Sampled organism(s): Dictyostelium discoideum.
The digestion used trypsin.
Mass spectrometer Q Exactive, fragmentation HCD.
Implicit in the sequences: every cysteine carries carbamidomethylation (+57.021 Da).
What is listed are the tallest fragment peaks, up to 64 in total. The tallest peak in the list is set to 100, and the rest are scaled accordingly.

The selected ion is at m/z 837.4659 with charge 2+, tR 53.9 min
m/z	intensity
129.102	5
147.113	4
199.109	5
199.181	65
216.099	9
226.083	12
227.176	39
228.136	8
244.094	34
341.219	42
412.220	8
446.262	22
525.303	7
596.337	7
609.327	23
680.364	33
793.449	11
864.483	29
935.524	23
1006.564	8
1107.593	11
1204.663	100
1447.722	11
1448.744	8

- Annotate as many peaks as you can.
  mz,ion
1204.663,y12
199.181,a2
341.219,b3
227.176,b2
244.094,NE internal
680.364,y6
864.483,y8
935.524,y9
609.327,y5
446.262,y4
226.083,NE-H2O internal
793.449,y7
216.099,NE-CO internal
1006.564,y10
412.220,PTAAA internal
228.136,IN internal
525.303,PTAAAI internal
199.109,PT internal
129.102,y1-H2O
147.113,y1

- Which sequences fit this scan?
  #1 IINEPTAAAIAYGLEK (confidence 99%)

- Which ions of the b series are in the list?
  b2 and b3.

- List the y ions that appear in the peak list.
  y1, y4, y5, y6, y7, y8, y9, y10 and y12.